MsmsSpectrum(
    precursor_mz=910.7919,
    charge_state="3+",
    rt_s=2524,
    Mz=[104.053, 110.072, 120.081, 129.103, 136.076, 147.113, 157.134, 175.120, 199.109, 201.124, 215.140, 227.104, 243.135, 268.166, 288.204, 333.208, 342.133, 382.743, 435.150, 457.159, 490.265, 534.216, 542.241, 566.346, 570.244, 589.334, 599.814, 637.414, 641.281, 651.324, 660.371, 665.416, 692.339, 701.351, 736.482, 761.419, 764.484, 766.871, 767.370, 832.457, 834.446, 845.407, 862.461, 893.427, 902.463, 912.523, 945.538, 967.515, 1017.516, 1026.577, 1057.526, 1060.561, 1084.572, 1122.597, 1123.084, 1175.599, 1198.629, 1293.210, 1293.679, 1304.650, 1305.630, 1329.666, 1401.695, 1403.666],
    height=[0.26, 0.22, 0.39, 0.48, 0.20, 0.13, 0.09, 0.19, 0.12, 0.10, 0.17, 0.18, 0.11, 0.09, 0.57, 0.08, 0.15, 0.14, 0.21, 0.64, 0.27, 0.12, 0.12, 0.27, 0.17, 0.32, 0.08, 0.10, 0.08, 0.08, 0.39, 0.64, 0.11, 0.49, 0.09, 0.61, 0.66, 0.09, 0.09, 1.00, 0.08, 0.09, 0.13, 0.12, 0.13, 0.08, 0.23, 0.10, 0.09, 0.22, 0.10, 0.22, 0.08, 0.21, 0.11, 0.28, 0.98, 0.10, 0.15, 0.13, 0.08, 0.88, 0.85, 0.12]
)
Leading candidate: RAPAGLVVFDGDMPEDDIATAVSDIR
Match probability: 99%
PTMs: none | Precursor error: +7.6 ppm | Explained intensity: 77% | From protein: Response regulator (DVU_2580, Q728M3) | Species: Nitratidesulfovibrio vulgaris
Assignments:
104.053 imm M
120.081 imm F
175.120 y1
199.109 internal PE-CO
227.104 internal PE
288.204 y2
333.208 b7++
342.133 internal PED
382.743 b8++
435.150 internal FDGD
457.159 internal PEDD
490.265 y4
566.346 b6
570.244 internal PEDDI
589.334 y5
599.814 b12++
637.414 a7
641.281 internal PEDDIA
660.371 y6
665.416 b7
692.339 y13-H2O++
701.351 y13++
736.482 a8
761.419 y7
764.484 b8
766.871 y14++
767.370 y14++ isotope
832.457 y8
945.538 y9
1026.577 b10
1060.561 y10
1175.599 y11
1198.629 b12
1304.650 y12
1329.666 b13
1401.695 y13

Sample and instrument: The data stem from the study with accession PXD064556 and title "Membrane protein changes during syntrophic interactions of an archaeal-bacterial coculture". The study's record names Nitratidesulfovibrio vulgaris str. Hildenborough and Methanococcus maripaludis S2. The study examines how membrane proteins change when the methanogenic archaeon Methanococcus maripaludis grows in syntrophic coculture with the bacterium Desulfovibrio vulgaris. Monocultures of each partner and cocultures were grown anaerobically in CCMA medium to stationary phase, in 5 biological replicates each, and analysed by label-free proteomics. Experimental condition: material: whole cells; medium: CCMA medium, anaerobic, 37 °C; time: stationary phase. Proteolysis was carried out with trypsin. Acquisition details: instrument Orbitrap Exploris 480, fragmentation HCD.